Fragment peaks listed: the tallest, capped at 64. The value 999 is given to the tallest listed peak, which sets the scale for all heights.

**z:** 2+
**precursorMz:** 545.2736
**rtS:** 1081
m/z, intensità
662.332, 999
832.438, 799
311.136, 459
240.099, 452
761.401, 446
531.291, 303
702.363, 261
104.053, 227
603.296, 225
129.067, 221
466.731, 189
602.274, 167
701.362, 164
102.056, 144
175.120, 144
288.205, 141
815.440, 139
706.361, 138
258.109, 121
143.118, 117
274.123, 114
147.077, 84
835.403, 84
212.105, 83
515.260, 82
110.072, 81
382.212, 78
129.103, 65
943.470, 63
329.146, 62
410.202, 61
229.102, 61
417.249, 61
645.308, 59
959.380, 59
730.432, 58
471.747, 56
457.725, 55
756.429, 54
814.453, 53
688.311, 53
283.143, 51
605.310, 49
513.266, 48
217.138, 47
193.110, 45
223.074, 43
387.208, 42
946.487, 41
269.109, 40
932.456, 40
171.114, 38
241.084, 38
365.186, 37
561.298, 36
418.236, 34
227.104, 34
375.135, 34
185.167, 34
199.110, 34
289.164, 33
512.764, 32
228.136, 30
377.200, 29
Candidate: EQAVMNEIR
Estimated probability: 99%
Elemental formula: C44H76N14O16S | Bonds covered: 7 of 8 | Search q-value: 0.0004 | Protein: Glycerol-3-phosphate dehydrogenase [NAD(P)+] (gpsA, A0A4P6HQN9) | Protein positions: 32-40 | Measured neutral mass: 1088.533 Da | Order not shown by the fragments: E1-Q2
Annotated peaks: y1 175.120, y2 288.205, y3 417.249, y4 531.291, y5 662.332, y6 761.401, y7 832.438, b2 258.109, b3 329.146, y5-NH3 645.308, y8-NH3 943.470, y8-H2O²⁺ 471.747, b2-H2O 240.099, b2-NH3 241.084, b3-H2O 311.136, b4-H2O 410.202, a1 102.056, int AV-CO 143.118, int AV 171.114, int MNE 375.135, imm. M 104.053
Probably co-isolated: AAMLVSPENR, 2+, precursor 544.29. Ions: b3 274.123, y2 289.164, b4 387.208, y4 515.260, y6 701.362

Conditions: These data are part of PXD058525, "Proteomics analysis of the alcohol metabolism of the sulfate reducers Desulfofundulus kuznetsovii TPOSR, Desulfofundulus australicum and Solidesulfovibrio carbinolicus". Experimental condition: material: cells; genotype: wild type; treatment: electron donor: methanol; dose: 20 mM; medium: sulfate basal medium with cobalt and vitamin B12; time: mid-exponential phase. For digestion, trypsin was used. MS instrument: Orbitrap Exploris 480 | fragmentation: HCD.